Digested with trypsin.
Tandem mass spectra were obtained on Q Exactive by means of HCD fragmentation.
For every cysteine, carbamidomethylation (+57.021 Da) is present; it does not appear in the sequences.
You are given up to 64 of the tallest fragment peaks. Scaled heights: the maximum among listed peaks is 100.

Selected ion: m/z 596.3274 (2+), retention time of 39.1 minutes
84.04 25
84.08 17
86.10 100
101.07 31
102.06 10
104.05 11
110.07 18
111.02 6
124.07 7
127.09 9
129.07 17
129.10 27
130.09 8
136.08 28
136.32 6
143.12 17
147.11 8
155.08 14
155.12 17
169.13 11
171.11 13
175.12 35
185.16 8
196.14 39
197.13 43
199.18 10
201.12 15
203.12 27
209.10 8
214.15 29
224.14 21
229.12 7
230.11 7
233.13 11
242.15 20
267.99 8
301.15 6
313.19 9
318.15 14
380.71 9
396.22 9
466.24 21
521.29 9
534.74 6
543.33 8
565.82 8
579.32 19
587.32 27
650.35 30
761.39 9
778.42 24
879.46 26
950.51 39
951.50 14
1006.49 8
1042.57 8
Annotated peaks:
* 84.04 = Imm-Q-NH3
* 86.10 = Imm-L/I
* 101.07 = a1
* 136.08 = Imm-Y
* 175.12 = y1
* 214.15 = a2
* 224.14 = b2-H2O
* 230.11 = TQ internal
* 242.15 = b2
* 301.15 = ATQ internal
* 313.19 = b3
* 396.22 = b4-H2O
* 466.24 = y3
* 579.32 = y4
* 587.32 = p-H2O²⁺
* 650.35 = y5
* 761.39 = y6-NH3
* 778.42 = y6
* 879.46 = y7
* 950.51 = y8
Call: QLATQALYQR (confident)
Elemental formula: C52H86N16O16 | Calculated mass: 1190.6408 Da | Precursor error: -0.4 ppm | Explained intensity: 52% | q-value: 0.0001